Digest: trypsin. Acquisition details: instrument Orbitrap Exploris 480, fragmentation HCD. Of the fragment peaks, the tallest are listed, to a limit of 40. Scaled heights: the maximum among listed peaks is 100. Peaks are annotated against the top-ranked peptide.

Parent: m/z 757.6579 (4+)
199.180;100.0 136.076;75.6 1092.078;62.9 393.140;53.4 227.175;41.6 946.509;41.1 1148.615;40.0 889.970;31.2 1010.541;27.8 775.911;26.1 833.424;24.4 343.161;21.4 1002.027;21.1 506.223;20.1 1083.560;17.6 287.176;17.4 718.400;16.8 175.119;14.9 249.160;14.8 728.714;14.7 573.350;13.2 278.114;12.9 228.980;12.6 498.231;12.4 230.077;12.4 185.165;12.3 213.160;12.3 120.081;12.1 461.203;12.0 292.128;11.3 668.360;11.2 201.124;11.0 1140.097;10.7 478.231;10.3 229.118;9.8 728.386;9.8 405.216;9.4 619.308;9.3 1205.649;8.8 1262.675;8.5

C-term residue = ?
Arginine (R).

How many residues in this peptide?
Residues: 24.

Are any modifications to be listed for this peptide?
No modification to report.

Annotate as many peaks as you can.
y1 +R 175.119 | y4 +LRE 573.350 | y4^2 287.176 | y11^2 718.400 | y12^2 +D 775.911 | y13^2 +D 833.424 | y14^2 +I 889.970 | y15^2 +L 946.509 | y16^2 +Q 1010.541 | y17^2 +Y 1092.078 | y17^3 728.386 | y18^2 +I 1148.615 | y20^2 +DI 1262.675 | b2 +II 227.175 | b5 +YND 619.308 | y16-NH3^2 1002.027 | y17-NH3^2 1083.560 | y18-NH3^2 1140.097 | a2 199.180 | DI-CO internal 201.124 | DI internal 229.118 | ND internal 230.077 | YN internal 278.114 | YQ internal 292.128 | NDI internal 343.161 | YND internal 393.140 | IYQ internal 405.216 | IYND internal 506.223 | Imm-Y 136.076 | y17^3 13C 728.714

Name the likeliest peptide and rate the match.
IIYNDIIYQLIDDTIKYIEDLRER (high, 99%)

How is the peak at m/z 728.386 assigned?
m/z 728.386: y17^3, the last 17 residues (YQLIDDTIKYIEDLRER), charge 3+.

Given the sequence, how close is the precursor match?
The calculated m/z is 757.6564, so the error is +2.0 ppm.